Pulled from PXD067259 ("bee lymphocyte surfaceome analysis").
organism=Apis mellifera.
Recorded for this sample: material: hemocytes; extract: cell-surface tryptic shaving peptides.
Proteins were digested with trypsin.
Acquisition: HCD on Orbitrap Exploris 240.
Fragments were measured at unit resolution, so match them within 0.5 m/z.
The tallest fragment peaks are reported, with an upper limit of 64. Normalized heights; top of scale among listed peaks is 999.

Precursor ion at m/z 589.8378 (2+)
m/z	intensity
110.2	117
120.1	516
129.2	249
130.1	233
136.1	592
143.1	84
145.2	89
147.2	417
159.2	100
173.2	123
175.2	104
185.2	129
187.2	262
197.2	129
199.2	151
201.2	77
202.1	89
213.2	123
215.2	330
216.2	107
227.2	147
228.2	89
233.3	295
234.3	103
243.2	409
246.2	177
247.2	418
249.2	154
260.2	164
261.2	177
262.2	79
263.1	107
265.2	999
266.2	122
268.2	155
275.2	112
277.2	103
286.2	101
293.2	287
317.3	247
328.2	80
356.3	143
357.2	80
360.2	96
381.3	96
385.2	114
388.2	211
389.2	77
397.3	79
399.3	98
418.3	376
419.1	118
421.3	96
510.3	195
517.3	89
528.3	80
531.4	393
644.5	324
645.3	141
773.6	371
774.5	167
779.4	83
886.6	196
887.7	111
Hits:
#1 EYLEILTAVK (0.99)
Modified residues: none
Elemental formula: C55H91N11O17
Mass error: +1.4 ppm
Share of listed intensity explained: 46%
Backbone bonds with an ion: 8 of 9
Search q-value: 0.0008
Protein match: Apoptosis inhibitor 5 (LOC551686, A0A7M7RA62)
Protein positions: 38-47
Measured neutral mass: 1177.661 Da
Stretches of unproven order: E1-Y2
Annotation:
110.2	117	unknown
120.1	516	unknown
129.2	249	y1-H2O
130.1	233	unknown
136.1	592	immonium Y
143.1	84	unknown
145.2	89	unknown
147.2	417	y1
159.2	100	unknown
173.2	123	unknown
175.2	104	unknown
185.2	129	unknown
187.2	262	unknown
197.2	129	unknown
199.2	151	unknown
201.2	77	unknown
202.1	89	unknown
213.2	123	unknown
215.2	330	unknown
216.2	107	unknown
227.2	147	unknown
228.2	89	unknown
233.3	295	unknown
234.3	103	unknown
243.2	409	unknown
246.2	177	y2
247.2	418	unknown
249.2	154	unknown
260.2	164	unknown
261.2	177	unknown
262.2	79	unknown
263.1	107	unknown
265.2	999	a2
266.2	122	unknown
268.2	155	unknown
275.2	112	b2-H2O
277.2	103	unknown
286.2	101	unknown
293.2	287	b2
317.3	247	y3
328.2	80	unknown
356.3	143	unknown
357.2	80	unknown
360.2	96	unknown
381.3	96	unknown
385.2	114	unknown
388.2	211	b3-H2O
389.2	77	b3-H2O isotope
397.3	79	unknown
399.3	98	unknown
418.3	376	y4
419.1	118	y4 isotope
421.3	96	unknown
510.3	195	unknown
517.3	89	b4-H2O
528.3	80	unknown
531.4	393	y5
644.5	324	y6
645.3	141	y6 isotope
773.6	371	y7
774.5	167	y7 isotope
779.4	83	unknown
886.6	196	y8
887.7	111	y8 isotope